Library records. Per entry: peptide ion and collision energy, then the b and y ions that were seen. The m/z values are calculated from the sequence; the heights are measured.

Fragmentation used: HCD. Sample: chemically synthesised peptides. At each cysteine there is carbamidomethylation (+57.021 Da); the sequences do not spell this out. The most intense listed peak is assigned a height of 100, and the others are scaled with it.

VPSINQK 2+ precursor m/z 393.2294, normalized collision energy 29
- 147.113[6] [y1]
- 197.128[5] [b2]
- 275.171[4] [y2]
- 343.695[100] [y6^2+]
- 389.214[12] [y3]
- 502.298[11] [y4]
- 589.330[51] [y5]
- 686.383[33] [y6]

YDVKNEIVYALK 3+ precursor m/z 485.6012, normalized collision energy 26
- 147.113[10] [y1]
- 247.652[5] [y4^2+]
- 260.197[13] [y2]
- 279.098[17] [b2]
- 297.186[8] [y5^2+]
- 331.234[19] [y3]
- 375.177[14] [b6^2+]
- 378.166[3] [b3]
- 431.719[6] [b7^2+]
- 481.253[2] [b8^2+]
- 494.297[74] [y4]
- 506.261[2] [b4]
- 539.319[24] [y9^2+]
- 588.853[43] [y10^2+]
- 593.366[100] [y5]
- 620.304[4] [b5]
- 646.366[64] [y11^2+]
- 706.450[11] [y6]
- 749.346[68] [b6]
- 835.492[4] [y7]
- 862.430[23] [b7]
- 949.535[16] [y8]
- 961.499[6] [b8]
- 1077.630[1] [y9]

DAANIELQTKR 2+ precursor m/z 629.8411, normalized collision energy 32
- 175.119[17] [y1]
- 187.071[54] [b2]
- 258.108[26] [b3]
- 303.214[4] [y2]
- 372.151[32] [b4]
- 387.727[3] [y6^2+]
- 404.262[10] [y3]
- 444.269[9] [y7^2+]
- 485.235[12] [b5]
- 501.291[17] [y8^2+]
- 532.320[20] [y4]
- 536.809[21] [y9^2+]
- 572.328[8] [y10^2+]
- 614.278[3] [b6]
- 645.404[46] [y5]
- 774.447[100] [y6]
- 887.531[38] [y7]
- 1001.574[34] [y8]
- 1072.611[10] [y9]

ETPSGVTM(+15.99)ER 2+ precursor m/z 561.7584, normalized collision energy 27
- 231.098[4] [b2]
- 446.713[100] [y8^2+]
- 451.197[1] [y3]
- 497.237[2] [y9^2+]
- 552.245[12] [y4]
- 651.313[2] [y5]
- 708.334[8] [y6]
- 795.367[9] [y7]
- 892.419[15] [y8]

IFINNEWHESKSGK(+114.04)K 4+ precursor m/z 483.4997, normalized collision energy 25
- 147.113[3] [y1]
- 261.160[26] [b2]
- 400.876[2] [y9^3+]
- 439.241[2] [y7^2+]
- 481.904[2] [y11^3+]
- 507.770[7] [y8^2+]
- 514.916[1] [b13^3+]
- 519.918[12] [y12^3+]
- 557.613[53] [y13^3+]
- 600.810[13] [y9^2+]
- 602.330[2] [b5]
- 606.636[37] [y14^3+]
- 665.331[7] [y10^2+]
- 722.352[34] [y11^2+]
- 731.372[1] [b6]
- 748.431[2] [y6]
- 771.870[4] [b13^2+]
- 779.374[100] [y12^2+]
- 835.916[9] [y13^2+]
- 877.474[1] [y7]
- 1014.533[1] [y8]